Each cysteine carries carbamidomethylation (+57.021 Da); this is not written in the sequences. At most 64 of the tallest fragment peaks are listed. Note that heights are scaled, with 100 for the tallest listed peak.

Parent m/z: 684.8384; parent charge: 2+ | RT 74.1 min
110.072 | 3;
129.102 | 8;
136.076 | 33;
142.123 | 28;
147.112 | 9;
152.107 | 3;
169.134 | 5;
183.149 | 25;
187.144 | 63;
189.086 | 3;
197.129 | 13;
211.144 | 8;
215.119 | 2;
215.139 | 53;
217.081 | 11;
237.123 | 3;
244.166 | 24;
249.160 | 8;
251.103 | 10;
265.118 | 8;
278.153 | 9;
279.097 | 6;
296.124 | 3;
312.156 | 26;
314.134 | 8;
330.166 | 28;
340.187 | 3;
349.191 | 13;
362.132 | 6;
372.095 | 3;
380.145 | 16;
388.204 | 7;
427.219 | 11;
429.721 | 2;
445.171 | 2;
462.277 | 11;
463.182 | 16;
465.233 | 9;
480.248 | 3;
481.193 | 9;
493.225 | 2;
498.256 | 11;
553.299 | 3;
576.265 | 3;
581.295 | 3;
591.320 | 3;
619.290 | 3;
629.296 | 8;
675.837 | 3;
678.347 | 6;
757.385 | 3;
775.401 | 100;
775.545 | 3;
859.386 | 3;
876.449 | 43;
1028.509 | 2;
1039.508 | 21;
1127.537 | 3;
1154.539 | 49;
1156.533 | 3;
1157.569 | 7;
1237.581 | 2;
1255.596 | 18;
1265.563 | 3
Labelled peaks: 775.401 -> y7 | 187.144 -> a2 | 215.139 -> b2 | 1154.539 -> y10 | 876.449 -> y8 | 136.076 -> Y immonium | 330.166 -> b3 | 312.156 -> b3-H2O | 1039.508 -> y9 | 1255.596 -> y11 | 380.145 -> internal TDY | 349.191 -> y3 | 197.129 -> b2-H2O | 427.219 -> internal PSEL | 217.081 -> internal TD | 462.277 -> y4 | 498.256 -> internal PSELA | 251.103 -> internal DY-CO | 147.112 -> y1 | 481.193 -> internal TDYT | 465.233 -> a4 | 278.153 -> y2 | 314.134 -> internal PSE | 129.102 -> y1-H2O | 629.296 -> internal PSELAM | 265.118 -> internal YT | 388.204 -> y7++ | 279.097 -> internal DY | 678.347 -> y6 | 362.132 -> internal TDY-H2O | 619.290 -> y11-H2O++ | 296.124 -> internal PSE-H2O | 237.123 -> internal YT-CO | 576.265 -> b5-H2O | 591.320 -> y5 | 757.385 -> y7-H2O | 675.837 -> parent-H2O++ | 189.086 -> internal TD-CO | 493.225 -> b4 | 1237.581 -> y11-H2O | 429.721 -> y8-H2O++
Best hit: ITDYTPSELAMK (secure)
Modifications: none
Elemental formula: C60H97N13O21S
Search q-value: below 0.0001
Protein: Fructose-bisphosphate aldolase (NEMVEDRAFT_v1g244812, A7SF13)
Species: Nematostella vectensis
Order taken from the database: none

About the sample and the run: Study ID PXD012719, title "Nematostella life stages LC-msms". The sample under study is from Nematostella vectensis. Peptides were generated by digestion with trypsin. Instrument: Q Exactive (fragmentation by HCD).